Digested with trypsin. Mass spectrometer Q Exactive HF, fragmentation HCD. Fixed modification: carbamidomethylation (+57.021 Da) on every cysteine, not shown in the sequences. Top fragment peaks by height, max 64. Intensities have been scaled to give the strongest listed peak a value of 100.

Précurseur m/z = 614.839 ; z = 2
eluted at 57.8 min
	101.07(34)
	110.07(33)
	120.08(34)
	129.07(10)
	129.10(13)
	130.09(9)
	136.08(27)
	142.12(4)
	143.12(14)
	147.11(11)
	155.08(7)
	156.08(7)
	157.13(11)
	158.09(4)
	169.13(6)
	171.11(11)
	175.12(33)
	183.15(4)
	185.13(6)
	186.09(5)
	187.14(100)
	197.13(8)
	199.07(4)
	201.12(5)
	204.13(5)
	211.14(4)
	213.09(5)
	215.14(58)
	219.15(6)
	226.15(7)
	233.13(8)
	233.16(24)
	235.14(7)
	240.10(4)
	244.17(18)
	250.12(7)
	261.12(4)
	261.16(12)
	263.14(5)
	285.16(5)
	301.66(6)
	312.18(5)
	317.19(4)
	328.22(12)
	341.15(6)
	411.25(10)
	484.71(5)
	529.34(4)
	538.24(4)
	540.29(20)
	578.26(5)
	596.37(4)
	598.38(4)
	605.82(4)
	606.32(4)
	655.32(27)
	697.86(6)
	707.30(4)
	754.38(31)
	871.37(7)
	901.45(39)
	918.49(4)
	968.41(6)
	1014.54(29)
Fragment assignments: 175.12: y1 +R | 312.18: y2 +H | 411.25: y3 +V | 540.29: y4 +E | 655.32: y5 +D | 754.38: y6 +V | 901.45: y7 +F | 1014.54: y8 +L | 215.14: b2 +TI | 328.22: b3 +L | 158.09: y1-17 | 197.13: b2-18 | 187.14: a2 | 606.32: precursor-17(2+) | 233.16: internal LF-28 | 261.16: internal LF | 110.07: H immonium | 120.08: F immonium
Sequences that fit:
1. TILFVDEVHR (0.99)
Mods: none
Cleavages seen: 8 of 9
Order not shown by the fragments: T1-I2